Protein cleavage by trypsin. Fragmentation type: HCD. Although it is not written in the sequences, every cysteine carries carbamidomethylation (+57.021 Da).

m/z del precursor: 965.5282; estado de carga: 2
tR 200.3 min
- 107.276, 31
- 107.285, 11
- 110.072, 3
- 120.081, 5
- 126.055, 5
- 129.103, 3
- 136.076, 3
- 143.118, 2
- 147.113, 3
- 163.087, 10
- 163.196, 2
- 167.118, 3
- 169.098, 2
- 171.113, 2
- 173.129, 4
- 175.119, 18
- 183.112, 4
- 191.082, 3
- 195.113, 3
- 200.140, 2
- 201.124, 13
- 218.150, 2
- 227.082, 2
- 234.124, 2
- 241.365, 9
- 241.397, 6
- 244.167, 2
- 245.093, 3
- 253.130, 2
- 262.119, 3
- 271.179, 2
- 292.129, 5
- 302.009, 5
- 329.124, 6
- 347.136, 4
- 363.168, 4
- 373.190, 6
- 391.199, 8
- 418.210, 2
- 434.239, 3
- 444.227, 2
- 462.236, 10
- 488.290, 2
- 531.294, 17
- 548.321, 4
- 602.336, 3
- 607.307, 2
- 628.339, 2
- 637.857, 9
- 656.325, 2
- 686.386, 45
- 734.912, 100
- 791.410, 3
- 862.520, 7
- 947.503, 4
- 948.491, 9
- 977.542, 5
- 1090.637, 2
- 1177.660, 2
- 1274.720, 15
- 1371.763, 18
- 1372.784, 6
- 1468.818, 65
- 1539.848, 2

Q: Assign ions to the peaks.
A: y1 +R at 175.119 | y7 at 862.520 | y8 +D at 977.542 | y9 +I at 1090.637 | y10 +S at 1177.660 | y11 +P at 1274.720 | y11(2+) at 637.857 | y12 +P at 1371.763 | y12(2+) at 686.386 | y13 +P at 1468.818 | y13(2+) at 734.912 | y14 +A at 1539.848 | b2 +VT at 201.124 | b3 +W[+3.9949] at 391.199 | b4 +A at 462.236 | b2-18 at 183.112 | b3-18 at 373.190 | b4-18 at 444.227 | a2 at 173.129 | a4 at 434.239 | internal-PP-28 at 167.118 | internal-AP at 169.098 | internal-PP at 195.113 | internal-W[+3.9949]A-28 at 234.124 | internal-W[+3.9949]A at 262.119 | internal-TW[+3.9949] at 292.129 | internal-TW[+3.9949]A at 363.168 | internal-PPPSID at 607.307 | imm F at 120.081

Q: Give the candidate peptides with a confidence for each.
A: {"VTW[+3.9949]APPPSIDLTNFLVR": 0.90}

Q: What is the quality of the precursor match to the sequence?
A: The computed m/z is 965.5253; the error is therefore +3.0 ppm.